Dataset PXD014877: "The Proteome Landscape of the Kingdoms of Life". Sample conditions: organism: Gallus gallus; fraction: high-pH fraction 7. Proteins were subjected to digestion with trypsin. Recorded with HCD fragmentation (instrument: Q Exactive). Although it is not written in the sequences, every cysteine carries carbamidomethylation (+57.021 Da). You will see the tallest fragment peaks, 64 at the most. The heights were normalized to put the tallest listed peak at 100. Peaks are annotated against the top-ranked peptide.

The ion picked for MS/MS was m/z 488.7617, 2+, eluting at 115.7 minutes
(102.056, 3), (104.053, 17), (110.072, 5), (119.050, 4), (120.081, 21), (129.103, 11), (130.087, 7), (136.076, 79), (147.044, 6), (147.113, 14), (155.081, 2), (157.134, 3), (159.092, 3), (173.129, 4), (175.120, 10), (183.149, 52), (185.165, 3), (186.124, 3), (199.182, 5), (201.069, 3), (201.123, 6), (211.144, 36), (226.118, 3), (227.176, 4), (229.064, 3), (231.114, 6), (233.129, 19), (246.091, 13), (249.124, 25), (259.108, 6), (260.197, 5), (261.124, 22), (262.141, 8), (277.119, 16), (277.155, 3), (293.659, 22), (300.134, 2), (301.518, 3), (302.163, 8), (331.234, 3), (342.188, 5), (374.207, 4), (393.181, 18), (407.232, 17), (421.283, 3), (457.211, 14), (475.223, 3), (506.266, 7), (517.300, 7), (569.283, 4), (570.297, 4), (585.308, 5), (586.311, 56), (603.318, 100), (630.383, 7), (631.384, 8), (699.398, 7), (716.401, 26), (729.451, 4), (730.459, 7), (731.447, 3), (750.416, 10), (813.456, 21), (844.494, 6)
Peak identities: 147.113 y1 +K; 262.141 y2 +D; 393.181 y3 +M; 506.266 y4 +L; 603.318 y5 +P; 302.163 y5^2; 716.401 y6 +L; 813.456 y7 +P; 407.232 y7^2; 261.124 b2 +YP; 374.207 b3 +L; 129.103 y1-H2O; 130.087 y1-NH3; 585.308 y5-H2O; 233.129 a2; 183.149 internal PL-CO; 211.144 internal PL; 342.188 internal PLM; 421.283 internal PLPL; 457.211 internal PLMD; 104.053 immonium M; 136.076 immonium Y
Assignment: YPLPLMDK
Assignment confidence: 99%
Close rivals: none close
Mods: none
Monoisotopic mass: 975.5099 Da
Precursor error: -1.1 ppm
Intensity explained: 60%
Cleavages seen: 7 of 7
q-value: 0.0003
Protein: NADH-cytochrome b5 reductase (CYB5R2, A0A8V0ZKC7)
Residues: 46-53
Organism: Gallus gallus
Precursor neutral mass: 975.509 Da
Stretches of unproven order: none
Probably mixed in: MNVLADALK/2 at m/z 487.77, with 246.091 b2; 260.197 y2; 331.234 y3; 517.300 y5; 630.383 y6; 729.451 y7